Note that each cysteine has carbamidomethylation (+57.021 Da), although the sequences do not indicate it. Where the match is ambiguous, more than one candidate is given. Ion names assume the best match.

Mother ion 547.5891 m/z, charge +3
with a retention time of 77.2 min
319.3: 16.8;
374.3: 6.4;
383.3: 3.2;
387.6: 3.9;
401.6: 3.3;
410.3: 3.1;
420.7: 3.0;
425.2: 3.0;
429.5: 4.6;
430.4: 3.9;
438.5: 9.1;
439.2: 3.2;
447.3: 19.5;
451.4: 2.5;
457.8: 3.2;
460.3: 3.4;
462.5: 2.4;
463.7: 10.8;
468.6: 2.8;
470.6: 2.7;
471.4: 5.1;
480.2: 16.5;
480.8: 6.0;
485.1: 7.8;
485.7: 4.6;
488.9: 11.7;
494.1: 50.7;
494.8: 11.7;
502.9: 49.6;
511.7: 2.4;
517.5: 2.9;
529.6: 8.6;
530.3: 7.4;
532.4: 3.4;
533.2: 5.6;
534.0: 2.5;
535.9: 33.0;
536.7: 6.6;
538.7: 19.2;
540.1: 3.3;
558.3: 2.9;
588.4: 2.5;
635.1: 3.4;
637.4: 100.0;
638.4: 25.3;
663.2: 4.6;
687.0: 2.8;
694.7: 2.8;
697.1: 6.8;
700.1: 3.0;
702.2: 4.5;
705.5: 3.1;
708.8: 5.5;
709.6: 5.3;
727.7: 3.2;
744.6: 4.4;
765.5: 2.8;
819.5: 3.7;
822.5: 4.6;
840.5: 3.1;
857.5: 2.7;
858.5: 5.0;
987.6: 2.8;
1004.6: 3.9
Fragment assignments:
425.2,y_3 +FMK
637.4,y_5 +PD
319.3,y_5²⁺
765.5,y_6 +Q
558.3,b_5
438.5,b_8²⁺ +FNG
1004.6,b_9 +Q
502.9,b_9²⁺
463.7,y_12-H2O³⁺
494.1,b_9-H2O²⁺
638.4,y_5 13C
Potential peptides:
1. FSHSVFNGQPDFMK [very strong]
Calculated monoisotopic mass: 1639.7453 Da; Mass error: +0.1 ppm; Explained intensity: 48%; From protein: Acetolactate synthase (ilvB, A0A0H3K9N7); Stretches of unproven order: F1-V5, F6-G8, P10-D11, F12-K14

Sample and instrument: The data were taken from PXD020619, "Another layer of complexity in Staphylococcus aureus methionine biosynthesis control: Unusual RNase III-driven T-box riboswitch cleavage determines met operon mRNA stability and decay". Biological source: Staphylococcus aureus subsp. aureus str. Newman. Digestion was done with trypsin. The fragmentation method was CID. The fragment scans are low resolution (about ±0.5 m/z).